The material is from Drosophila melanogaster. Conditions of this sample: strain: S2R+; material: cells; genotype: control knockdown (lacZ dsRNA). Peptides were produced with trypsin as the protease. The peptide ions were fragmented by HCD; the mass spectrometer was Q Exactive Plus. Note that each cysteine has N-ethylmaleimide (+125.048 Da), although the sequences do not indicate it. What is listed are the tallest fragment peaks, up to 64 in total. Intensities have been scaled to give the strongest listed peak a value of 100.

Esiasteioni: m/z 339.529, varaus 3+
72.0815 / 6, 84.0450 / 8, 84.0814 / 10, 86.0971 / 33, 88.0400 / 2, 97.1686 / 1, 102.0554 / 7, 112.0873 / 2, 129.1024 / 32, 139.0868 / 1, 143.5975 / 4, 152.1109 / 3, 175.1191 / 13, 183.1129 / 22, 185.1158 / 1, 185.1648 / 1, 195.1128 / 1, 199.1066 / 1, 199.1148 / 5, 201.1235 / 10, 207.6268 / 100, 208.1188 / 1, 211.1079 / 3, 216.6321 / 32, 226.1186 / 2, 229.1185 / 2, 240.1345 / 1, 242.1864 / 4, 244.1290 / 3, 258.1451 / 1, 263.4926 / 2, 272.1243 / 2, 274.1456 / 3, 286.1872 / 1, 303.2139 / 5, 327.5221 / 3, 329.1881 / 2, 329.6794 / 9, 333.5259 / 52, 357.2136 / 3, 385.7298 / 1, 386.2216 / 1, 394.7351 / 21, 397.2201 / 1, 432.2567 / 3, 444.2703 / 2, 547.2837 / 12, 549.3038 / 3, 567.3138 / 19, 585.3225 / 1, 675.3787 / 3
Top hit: VELDKERK (40%) / VELKDERK (25%)
The order of two neighbouring residues is in doubt.
Fragment annotation (first sequence): 303.21 = y2, 152.11 = y2^2, 432.26 = y3, 216.63 = y3^2, 675.38 = y5, 394.74 = y6^2, 263.49 = y6^3, 229.12 = b2, 585.32 = b5, 129.10 = y1-H2O, 286.19 = y2-NH3, 143.60 = y2-NH3^2, 207.63 = y3-H2O^2, 208.12 = y3-NH3^2, 329.19 = y5-H2O^2, 329.68 = y5-NH3^2, 385.73 = y6-H2O^2, 386.22 = y6-NH3^2, 211.11 = b2-H2O, 567.31 = b5-H2O, 201.12 = a2, 333.53 = parent-H2O^3, 240.13 = int(KE-H2O), 244.13 = int(DK), 258.15 = int(KE), 357.21 = int(LDK), 72.08 = imm V, 84.05 = imm E-H2O, 84.08 = imm K-NH3, 86.10 = imm L/I, 88.04 = imm D, 102.06 = imm E, 112.09 = imm R-NH3